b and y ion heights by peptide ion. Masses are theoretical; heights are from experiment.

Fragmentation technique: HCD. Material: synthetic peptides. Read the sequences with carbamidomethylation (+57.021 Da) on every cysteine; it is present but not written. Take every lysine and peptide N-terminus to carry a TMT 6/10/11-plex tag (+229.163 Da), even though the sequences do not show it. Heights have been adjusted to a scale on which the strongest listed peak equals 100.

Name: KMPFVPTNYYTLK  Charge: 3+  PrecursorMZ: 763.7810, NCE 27
294.218 1 b1++
359.738 6 b2++
376.276 17 y1
481.799 23 b4++
489.360 14 y2
531.333 100 b5++
579.859 3 b6++
587.428 2 b1
590.407 26 y3
614.842 35 y8++
630.383 12 b7++
664.377 3 y9++
687.404 24 b8++
718.469 4 b2
753.471 29 y4
768.936 30 b9++
786.437 1 y11++
850.468 10 b10++
900.992 5 b11++
916.534 8 y5
957.534 2 b12++
962.590 4 b4
1030.577 6 y6
1061.658 21 b5
1131.625 3 y7
1228.677 19 y8
1327.746 1 y9

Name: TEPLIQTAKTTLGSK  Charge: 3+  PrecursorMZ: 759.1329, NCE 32
376.276 100 y1
460.260 100 b2
720.945 50 b9++
908.569 100 y13++

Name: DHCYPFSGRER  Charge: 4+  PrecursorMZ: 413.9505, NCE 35
175.119 35 y1
241.632 13 b2++
283.484 5 y7+++
302.662 4 y5++
304.162 2 y2
321.647 19 b3++
345.197 49 b1
376.196 16 y6++
424.722 100 y7++
482.256 40 b2
506.254 21 y8++
586.269 10 y9++
604.316 5 y5
642.287 7 b3
751.385 4 y6
848.437 2 y7